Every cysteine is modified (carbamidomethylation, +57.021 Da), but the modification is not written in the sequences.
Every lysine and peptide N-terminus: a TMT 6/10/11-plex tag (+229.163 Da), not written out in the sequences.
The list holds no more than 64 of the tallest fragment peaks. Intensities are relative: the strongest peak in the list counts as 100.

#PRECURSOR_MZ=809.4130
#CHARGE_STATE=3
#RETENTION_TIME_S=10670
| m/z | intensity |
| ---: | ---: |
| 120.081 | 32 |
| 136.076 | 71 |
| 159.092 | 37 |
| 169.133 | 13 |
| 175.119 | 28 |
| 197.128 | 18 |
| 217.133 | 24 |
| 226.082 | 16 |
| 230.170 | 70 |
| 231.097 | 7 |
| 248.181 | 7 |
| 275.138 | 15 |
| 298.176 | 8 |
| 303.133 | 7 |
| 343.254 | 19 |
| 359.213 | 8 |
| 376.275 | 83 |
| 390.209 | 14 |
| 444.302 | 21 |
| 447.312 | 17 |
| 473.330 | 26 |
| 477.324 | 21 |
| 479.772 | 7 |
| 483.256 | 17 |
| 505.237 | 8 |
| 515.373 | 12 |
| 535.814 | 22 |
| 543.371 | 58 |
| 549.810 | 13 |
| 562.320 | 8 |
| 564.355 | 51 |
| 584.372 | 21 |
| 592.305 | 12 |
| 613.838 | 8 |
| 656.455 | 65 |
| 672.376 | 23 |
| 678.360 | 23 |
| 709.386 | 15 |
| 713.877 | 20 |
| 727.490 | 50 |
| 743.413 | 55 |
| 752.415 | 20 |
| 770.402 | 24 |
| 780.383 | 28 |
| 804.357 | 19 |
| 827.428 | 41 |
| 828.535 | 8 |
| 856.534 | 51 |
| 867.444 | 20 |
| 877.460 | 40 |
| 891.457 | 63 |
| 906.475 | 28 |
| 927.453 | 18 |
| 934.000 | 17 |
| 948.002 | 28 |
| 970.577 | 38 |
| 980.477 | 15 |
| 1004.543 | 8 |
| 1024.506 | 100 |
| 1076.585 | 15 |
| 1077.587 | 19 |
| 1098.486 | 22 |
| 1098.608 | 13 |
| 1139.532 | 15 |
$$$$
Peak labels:
mz,ion
175.119,y(1)+ +R
592.305,y(5)+
780.383,y(7)+ +ST
927.453,y(8)+ +F
1024.506,y(9)+ +P
1139.532,y(10)+ +D
343.254,b(1)+ +L
444.302,b(2)+ +T
543.371,b(3)+ +V
656.455,b(4)+ +I
727.490,b(5)+ +A
856.534,b(6)+ +E
970.577,b(7)+ +N
515.373,a(3)+
828.535,a(6)+
120.081,immonium F
159.092,immonium W
230.170,cleaved tag
Peptide: LTVIAENMWDPFSTTQTSR (0.99)
Formula: C104[13C]4H169N26[15N]O34S; Calculated mass: 2425.2151 Da; Intensity explained: 39%; Backbone bonds with an ion: 13 of 18; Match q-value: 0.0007; Protein's organism: Homo sapiens; Observed mass: 2425.217 Da

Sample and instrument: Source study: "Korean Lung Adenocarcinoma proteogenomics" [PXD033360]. This one is from Homo sapiens. The sample: material: lung tissue; clinical group: never-smoker lung adenocarcinoma without EGFR or ALK alteration; extract: tryptic peptides, high-pH reversed-phase fraction, global proteome; fraction: 20. Digestion protease: trypsin. These are HCD spectra acquired on Q Exactive.